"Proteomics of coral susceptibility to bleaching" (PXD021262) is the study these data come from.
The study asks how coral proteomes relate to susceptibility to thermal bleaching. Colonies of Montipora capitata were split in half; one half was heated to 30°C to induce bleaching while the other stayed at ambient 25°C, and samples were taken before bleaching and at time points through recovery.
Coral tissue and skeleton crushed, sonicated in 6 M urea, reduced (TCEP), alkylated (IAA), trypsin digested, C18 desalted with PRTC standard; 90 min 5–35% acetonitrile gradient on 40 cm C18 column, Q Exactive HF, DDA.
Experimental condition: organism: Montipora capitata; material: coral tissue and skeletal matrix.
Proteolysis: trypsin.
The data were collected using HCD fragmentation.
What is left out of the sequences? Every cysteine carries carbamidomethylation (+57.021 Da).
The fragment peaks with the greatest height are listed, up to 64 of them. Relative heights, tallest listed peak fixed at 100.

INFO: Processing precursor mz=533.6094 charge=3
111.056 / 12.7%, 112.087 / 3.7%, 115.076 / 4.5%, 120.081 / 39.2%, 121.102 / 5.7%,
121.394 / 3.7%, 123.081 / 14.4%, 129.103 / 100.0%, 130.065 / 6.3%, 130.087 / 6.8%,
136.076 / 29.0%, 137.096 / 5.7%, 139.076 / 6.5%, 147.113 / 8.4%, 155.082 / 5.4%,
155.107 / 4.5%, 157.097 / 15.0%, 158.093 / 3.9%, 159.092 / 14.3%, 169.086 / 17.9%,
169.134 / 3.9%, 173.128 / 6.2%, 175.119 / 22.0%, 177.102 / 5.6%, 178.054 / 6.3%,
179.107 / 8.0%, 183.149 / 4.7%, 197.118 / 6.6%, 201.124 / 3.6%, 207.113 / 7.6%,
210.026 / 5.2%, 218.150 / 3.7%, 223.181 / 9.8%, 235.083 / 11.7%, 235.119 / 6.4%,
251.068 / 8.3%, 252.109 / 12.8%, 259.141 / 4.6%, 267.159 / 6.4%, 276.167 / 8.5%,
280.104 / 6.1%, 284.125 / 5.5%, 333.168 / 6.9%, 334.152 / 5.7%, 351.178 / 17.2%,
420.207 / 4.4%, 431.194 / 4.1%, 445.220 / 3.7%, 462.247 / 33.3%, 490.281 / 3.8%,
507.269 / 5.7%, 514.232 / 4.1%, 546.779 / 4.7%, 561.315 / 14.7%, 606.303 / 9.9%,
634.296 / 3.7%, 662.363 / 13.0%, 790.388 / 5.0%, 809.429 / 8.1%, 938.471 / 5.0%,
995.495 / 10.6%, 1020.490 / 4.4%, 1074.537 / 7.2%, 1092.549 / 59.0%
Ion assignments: R-NH3 immonium = 112.087, F immonium = 120.081, a2 = 129.103, internal PG = 155.082, b2 = 157.097, y1-NH3 = 158.093, W immonium = 159.092, internal TV-CO = 173.128, y1 = 175.119, internal TV = 201.124, internal HP = 235.119, internal NH = 252.109, y2-NH3 = 259.141, y2 = 276.167, internal PGE = 284.125, internal VNH = 351.178, internal PGEF = 431.194, y3-NH3 = 445.220, y3 = 462.247, b5 = 507.269, y9^2 = 546.779, y4 = 561.315, y10-H2O^2 = 606.303, y5 = 662.363, b8 = 790.388, y6 = 809.429, y7 = 938.471, y8 = 995.495, b10-H2O = 1020.490, y9-H2O = 1074.537, y9 = 1092.549
Possible peptides:
  GVVNHPGEFTVWTR | secure
Modifications: none; Elemental formula: C73H107N21O20; Calculated mass: 1597.8001 Da; Error: +3.9 ppm; Matched intensity: 65%; Backbone bonds with an ion: 10 of 13; Observed mass: 1597.806 Da; Order not shown by the fragments: G1-V2, V3-H5